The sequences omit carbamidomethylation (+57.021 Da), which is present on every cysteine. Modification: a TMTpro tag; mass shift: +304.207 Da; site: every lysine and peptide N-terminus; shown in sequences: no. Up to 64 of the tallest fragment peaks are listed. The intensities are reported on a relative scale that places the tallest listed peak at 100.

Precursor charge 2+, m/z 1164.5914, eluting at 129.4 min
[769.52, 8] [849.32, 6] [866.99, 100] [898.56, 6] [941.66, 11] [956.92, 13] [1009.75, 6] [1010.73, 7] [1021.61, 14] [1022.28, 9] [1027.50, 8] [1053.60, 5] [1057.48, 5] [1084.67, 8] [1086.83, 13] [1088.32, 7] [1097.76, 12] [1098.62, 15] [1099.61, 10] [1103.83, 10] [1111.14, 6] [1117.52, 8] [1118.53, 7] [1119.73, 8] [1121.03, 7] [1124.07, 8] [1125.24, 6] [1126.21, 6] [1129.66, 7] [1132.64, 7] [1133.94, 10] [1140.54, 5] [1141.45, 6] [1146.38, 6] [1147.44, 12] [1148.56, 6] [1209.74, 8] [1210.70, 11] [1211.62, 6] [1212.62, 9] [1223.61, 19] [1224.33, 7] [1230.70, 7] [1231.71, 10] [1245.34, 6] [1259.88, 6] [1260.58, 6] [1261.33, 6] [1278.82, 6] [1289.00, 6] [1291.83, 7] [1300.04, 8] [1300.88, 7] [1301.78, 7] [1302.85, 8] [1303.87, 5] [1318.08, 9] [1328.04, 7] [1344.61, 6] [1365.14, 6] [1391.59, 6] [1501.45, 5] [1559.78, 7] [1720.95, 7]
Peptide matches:
#1 TSDFNTFLAQ[Deamidated]EGCTK, probability 80%
#2 none of these, probability 20%
Ions assigned:
y4 769.52
y5 898.56
y6 1027.50
y7 1098.62
b7 1117.52
b8-18 1212.62
b8 1230.70
b9 1301.78
b11 1559.78
y12 1720.95

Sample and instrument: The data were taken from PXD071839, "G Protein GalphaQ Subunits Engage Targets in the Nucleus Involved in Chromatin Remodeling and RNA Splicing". The sample derives from Homo sapiens. Sample details: strain: HEK293A; material: cells; extract: streptavidin pulldown of biotinylated proteins; multiplexed conditions: Galphaq(Q209L)-TurboID, Galphaq(wild type)-TurboID, TurboID-CaaX control. The peptides come from proteins digested with trypsin. Fragmentation by CID; spectra measured on Orbitrap Fusion. Low-resolution MS/MS; allow 0.5 m/z on fragment masses.